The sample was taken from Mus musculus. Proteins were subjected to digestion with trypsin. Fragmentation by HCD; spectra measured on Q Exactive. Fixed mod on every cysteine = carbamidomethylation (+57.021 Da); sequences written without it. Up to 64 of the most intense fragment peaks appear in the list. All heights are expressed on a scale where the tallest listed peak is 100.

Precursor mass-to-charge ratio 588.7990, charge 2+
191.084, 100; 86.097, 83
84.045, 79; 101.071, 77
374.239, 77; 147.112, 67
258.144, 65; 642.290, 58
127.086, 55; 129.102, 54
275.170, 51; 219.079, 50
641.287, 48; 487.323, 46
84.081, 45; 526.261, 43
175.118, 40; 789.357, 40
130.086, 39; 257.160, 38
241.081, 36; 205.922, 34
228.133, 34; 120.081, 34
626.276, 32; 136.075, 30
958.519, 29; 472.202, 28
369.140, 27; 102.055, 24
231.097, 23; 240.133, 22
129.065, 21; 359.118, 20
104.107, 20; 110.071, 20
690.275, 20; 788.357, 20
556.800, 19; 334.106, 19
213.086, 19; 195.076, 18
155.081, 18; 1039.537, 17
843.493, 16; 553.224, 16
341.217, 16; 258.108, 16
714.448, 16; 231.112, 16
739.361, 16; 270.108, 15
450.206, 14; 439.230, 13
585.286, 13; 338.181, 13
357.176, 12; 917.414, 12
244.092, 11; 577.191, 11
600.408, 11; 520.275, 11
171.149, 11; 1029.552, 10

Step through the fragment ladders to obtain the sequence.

At charge 2+, a precursor m/z of 588.7990 gives a neutral mass of 1175.583 Da.

The y ions, taken from the C-terminus, build up from water plus a proton (19.018):
y1 147.112: +128.094 = K
y2 275.170: +128.058 = Q
y3 374.239: +99.069 = V
y4 487.323: +113.084 = L/I
y5 600.408: +113.085 = L/I
y6 714.448: +114.040 = N
y7 843.493: +129.045 = E
y8 958.519: +115.026 = D
y9 1029.552: +71.033 = A
Subtract the last y ion from the whole peptide (MH+): 147.04 = M(+15.99)

With a proton (1.007) as the starting point, the b ladder from the N-terminus reads:
b2 219.079: +218.072 = a gap that fits A + M(+15.99), or M + S (order open)
b3 334.106: +115.027 = D
b5 577.191: +243.085 = a gap that fits D + Q, or E + N, or G + W (order open)
b6 690.275: +113.084 = L/I

Sequence matched: M[+15.9949]ADENIIVQK (theoretical mass 1175.586 Da). The masses do not tell L from I, so that choice is not read from the ladders.

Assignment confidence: near certain
Fragment annotation: y1 at 147.112 | y2 at 275.170 | y3 at 374.239 | y4 at 487.323 | y5 at 600.408 | y6 at 714.448 | y7 at 843.493 | y8 at 958.519 | y9 at 1029.552 | b2 at 219.079 | b3 at 334.106 | b5 at 577.191 | b6 at 690.275 | y1-H2O at 129.102 | y1-NH3 at 130.086 | y2-H2O at 257.160 | y2-NH3 at 258.144 | b2-CH4SO at 155.081 | b3-CH4SO at 270.108 | b6-CH4SO at 626.276 | b7-CH4SO at 739.361 | a2 at 191.084 | precursor-CH4SO++ at 556.800 | int(NII) at 341.217 | int(ENI) at 357.176 | int(DEN) at 359.118 | int(DENI) at 472.202 | imm. E-H2O at 84.045 | imm. K-NH3 at 84.081 | imm. L/I at 86.097 | imm. Q at 101.071 | imm. E at 102.055